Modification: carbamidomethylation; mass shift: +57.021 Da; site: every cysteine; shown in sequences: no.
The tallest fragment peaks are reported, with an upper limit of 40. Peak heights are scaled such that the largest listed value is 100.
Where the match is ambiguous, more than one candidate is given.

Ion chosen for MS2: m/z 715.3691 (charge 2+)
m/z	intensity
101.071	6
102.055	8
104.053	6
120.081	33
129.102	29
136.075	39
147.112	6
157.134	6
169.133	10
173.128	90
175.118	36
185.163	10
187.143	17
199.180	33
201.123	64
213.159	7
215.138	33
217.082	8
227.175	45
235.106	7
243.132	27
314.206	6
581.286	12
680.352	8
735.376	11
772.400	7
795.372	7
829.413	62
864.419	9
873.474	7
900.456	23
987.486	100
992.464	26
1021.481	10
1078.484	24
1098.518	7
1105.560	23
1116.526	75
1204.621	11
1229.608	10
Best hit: SLIESAGSYFISR
Match confidence: 99%
Modified residues: none; Calculated mass: 1428.7249 Da; Bond coverage: 7 of 12; Precursor neutral mass: 1428.724 Da; Stretches of unproven order: S1-L2, S8-S12
Peak labels:
- y1, 175.118
- y6, 772.400
- y7, 829.413
- y8, 900.456
- y9, 987.486
- y10, 1116.526
- y11, 1229.608
- b2, 201.123
- b3, 314.206
- y10-H2O, 1098.518
- a2, 173.128
- int IE-CO, 215.138
- int ES, 217.082
- int IE, 243.132
- immonium E, 102.055
- immonium F, 120.081
- immonium Y, 136.075
Probable co-eluting peptide: LLVIQENEIFGR (2+), giving b2 227.175, y6 735.376, y7 864.419, y9 1105.560, y10 1204.621

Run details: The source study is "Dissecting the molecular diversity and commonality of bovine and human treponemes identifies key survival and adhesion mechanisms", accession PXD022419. Experimental condition: material: cell pellet. enzyme=trypsin. The mass spectrometer was Q Exactive.